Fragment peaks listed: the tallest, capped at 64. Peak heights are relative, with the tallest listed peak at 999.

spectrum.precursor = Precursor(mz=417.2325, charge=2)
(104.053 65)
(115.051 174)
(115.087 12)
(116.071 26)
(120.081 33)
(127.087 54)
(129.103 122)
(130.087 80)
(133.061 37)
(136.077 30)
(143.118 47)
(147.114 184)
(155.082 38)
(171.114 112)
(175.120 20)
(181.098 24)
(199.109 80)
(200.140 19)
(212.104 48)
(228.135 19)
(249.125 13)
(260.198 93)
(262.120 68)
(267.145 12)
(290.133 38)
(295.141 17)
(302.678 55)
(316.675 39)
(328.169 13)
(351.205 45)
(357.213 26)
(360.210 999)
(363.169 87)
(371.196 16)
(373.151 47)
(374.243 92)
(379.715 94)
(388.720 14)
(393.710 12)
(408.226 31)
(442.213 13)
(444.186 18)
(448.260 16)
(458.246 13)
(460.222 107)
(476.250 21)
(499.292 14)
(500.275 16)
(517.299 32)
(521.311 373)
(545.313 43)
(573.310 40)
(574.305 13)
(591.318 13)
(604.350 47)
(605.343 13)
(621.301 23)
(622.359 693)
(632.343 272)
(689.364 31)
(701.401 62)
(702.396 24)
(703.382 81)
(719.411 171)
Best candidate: GGPTFNIK (99%)
Mods: none | Monoisotopic mass: 832.4443 Da | Matched intensity: 80% | Bond coverage: 7 of 7 | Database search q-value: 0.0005 | Observed mass: 832.450 Da | Specificity: one end was not made by the enzyme | Stretches of unproven order: none
Peak annotations: 115.051: b2, 120.081: F immonium, 127.087: internal GP-CO, 129.103: y1-H2O, 130.087: y1-NH3, 147.114: y1, 155.082: internal GP, 171.114: internal PT-CO, 181.098: internal PT-H2O, 199.109: internal PT, 200.140: internal NI-CO, 212.104: b3, 228.135: internal NI, 249.125: internal TF, 260.198: y2, 262.120: internal FN, 295.141: b4-H2O, 302.678: y5-H2O 2+, 351.205: y6-H2O 2+, 357.213: y3-NH3, 360.210: y6 2+, 363.169: internal TFN, 374.243: y3, 379.715: y7-H2O 2+, 388.720: y7 2+, 408.226: precursor-H2O 2+, 442.213: b5-H2O, 460.222: b5, 476.250: internal TFNI, 521.311: y4, 573.310: internal PTFNI, 604.350: y5-H2O, 622.359: y5, 701.401: y6-H2O, 719.411: y6

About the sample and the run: The material is from Desulfofundulus sp. TPOSR. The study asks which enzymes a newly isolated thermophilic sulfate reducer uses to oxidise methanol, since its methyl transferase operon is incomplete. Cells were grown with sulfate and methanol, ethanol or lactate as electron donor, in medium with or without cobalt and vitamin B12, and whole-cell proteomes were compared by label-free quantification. The sample: strain: TPOSR (DSM 110707); genome: GCF_011393055.1; material: cells; treatment: methanol (20 mM) as electron donor; time: mid-exponential phase. Proteolysis: trypsin. The fragmentation method was HCD, and the measurements were made on Orbitrap Exploris 480.